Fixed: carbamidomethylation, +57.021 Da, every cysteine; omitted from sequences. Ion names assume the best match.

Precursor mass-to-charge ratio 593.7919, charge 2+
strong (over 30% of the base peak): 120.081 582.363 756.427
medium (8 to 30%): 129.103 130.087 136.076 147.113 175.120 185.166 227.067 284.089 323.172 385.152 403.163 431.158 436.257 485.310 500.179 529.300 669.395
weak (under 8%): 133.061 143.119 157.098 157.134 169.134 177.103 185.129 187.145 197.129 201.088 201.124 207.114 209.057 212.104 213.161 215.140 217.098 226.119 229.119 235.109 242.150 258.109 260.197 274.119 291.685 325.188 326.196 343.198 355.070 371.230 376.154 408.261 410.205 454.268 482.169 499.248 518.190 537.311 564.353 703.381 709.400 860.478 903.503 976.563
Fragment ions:
- 147.113: y1 +K
- 260.197: y2 +I
- 485.310: y4 +PQ
- 582.363: y5 +P
- 291.685: y5^2
- 669.395: y6 +S
- 756.427: y7 +S
- 903.503: y8 +F
- 227.067: b2 +EN[-17.0265]
- 284.089: b3 +G
- 431.158: b4 +F
- 518.190: b5 +S
- 129.103: y1-H2O
- 130.087: y1-NH3
- 371.230: y3-NH3
- 326.196: y6-H2O^2
- 209.057: b2-H2O
- 500.179: b5-H2O
- 403.163: a4
- 207.114: internal FS-CO
- 217.098: internal FS-H2O
- 226.119: internal PQ
- 235.109: internal FS
- 242.150: internal QI
- 323.172: internal PPQ
- 410.205: internal SPPQ
- 436.257: internal PPQI
- 120.081: immonium F
Putative IDs:
- EN[-17.0265]GFSSPPQIK (likely, 75%)
- none of these (unlikely, 25%)
Precursor neutral mass: 1185.569 Da

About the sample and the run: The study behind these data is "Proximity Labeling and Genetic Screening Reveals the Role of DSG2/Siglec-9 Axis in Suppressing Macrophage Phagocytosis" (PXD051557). Taxonomy: Homo sapiens. Recorded for this sample: strain: A375 melanoma cell line; material: cells; extract: streptavidin enrichment of biotinylated proteins. Enzyme used for proteolysis: trypsin. Spectra were recorded on Q Exactive using HCD fragmentation.